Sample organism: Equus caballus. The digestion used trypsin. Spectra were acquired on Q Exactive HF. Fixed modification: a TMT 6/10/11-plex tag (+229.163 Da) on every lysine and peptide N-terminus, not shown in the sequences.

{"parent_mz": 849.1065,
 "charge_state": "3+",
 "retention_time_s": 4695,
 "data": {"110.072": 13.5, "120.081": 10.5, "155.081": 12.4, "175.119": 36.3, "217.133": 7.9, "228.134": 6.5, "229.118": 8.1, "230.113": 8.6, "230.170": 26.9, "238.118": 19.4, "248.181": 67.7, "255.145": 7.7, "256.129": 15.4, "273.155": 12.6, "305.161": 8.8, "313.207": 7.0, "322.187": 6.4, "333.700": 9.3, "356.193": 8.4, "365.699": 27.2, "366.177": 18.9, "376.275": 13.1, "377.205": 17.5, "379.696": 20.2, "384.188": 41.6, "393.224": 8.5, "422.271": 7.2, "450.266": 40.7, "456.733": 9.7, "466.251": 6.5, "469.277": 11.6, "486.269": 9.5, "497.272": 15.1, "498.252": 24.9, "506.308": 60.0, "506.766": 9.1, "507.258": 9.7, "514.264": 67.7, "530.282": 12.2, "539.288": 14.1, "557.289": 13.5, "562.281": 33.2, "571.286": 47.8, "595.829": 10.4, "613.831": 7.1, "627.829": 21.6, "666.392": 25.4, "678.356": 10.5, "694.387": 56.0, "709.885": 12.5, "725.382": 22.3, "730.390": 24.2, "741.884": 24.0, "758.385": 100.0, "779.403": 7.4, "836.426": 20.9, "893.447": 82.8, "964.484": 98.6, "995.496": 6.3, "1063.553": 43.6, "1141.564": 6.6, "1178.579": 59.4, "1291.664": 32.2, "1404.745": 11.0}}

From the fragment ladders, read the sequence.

From precursor m/z 849.1065 and charge 3+, the neutral mass comes to 2544.298 Da.

From a start of water plus a proton (19.018), the y ions read from the C-terminal end:
y1 175.119: +156.101 = R
y2 322.187: +147.068 = F
y3 393.224: +71.037 = A
y4 506.308: +113.084 = L/I
y6 678.356: +172.048 = tentatively D + G, order unknown
y7 779.403: +101.047 = T
y8 836.426: +57.023 = G
y9 893.447: +57.021 = G
y10 964.484: +71.037 = A
y11 1063.553: +99.069 = V
y12 1178.579: +115.026 = D
y13 1291.664: +113.085 = L/I
y14 1404.745: +113.081 = L/I
The gap from the last y ion to the whole peptide (MH+) is 1140.56, which corresponds to residues not identified by this step

The b series goes from the N-terminus, and its starting value is a proton (1.007):
b1 377.205: +376.198 = M(+15.99) with the terminal +229.16
b2 514.264: +137.059 = H
b4 758.385: +244.121 = tentatively F + P, or L/I + M, order unknown
b 1141.564: +383.179 = residues not identified by this step

Putting the steps together: M[Oxidation]H<244.121><383.179>LLDVAGGT<172.048>LAFR. This is not a full sequence. L is written for L/I.

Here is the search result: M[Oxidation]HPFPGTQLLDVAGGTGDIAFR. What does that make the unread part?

244.121: PF, 244.121 by calculation
383.179: PGTQ, 383.180 by calculation
172.048: GD, 172.048 by calculation
The peptide's calculated mass is 2544.300 Da.

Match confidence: secure, 99%
Matched peaks: 758.385 -> b4 | 964.484 -> y10 | 893.447 -> y9 | 514.264 -> b2 | 506.308 -> y4 | 1178.579 -> y12 | 694.387 -> b4-CH4SO | 571.286 -> b8 2+ | 1063.553 -> y11 | 384.188 -> internal PGTQ | 450.266 -> b2-CH4SO | 175.119 -> y1 | 562.281 -> b8-H2O 2+ | 1291.664 -> y13 | 230.170 -> intact tag | 498.252 -> b7-H2O 2+ | 730.390 -> a4 | 741.884 -> b11 2+ | 627.829 -> b9 2+ | 836.426 -> y8 | 379.696 -> b4 2+ | 238.118 -> internal PGT-H2O | 377.205 -> b1 | 256.129 -> internal PGT | 497.272 -> internal PGTQL | 110.072 -> immonium H | 155.081 -> internal PG | 1404.745 -> y14 | 678.356 -> y6 | 120.081 -> immonium F | 456.733 -> b6 2+ | 507.258 -> b7 2+ | 486.269 -> a2 | 305.161 -> y2-NH3 | 230.113 -> internal TQ | 393.224 -> y3 | 229.118 -> internal LD | 779.403 -> y7 | 1141.564 -> b8 | 228.134 -> internal VAG | 322.187 -> y2 | 995.496 -> b7-H2O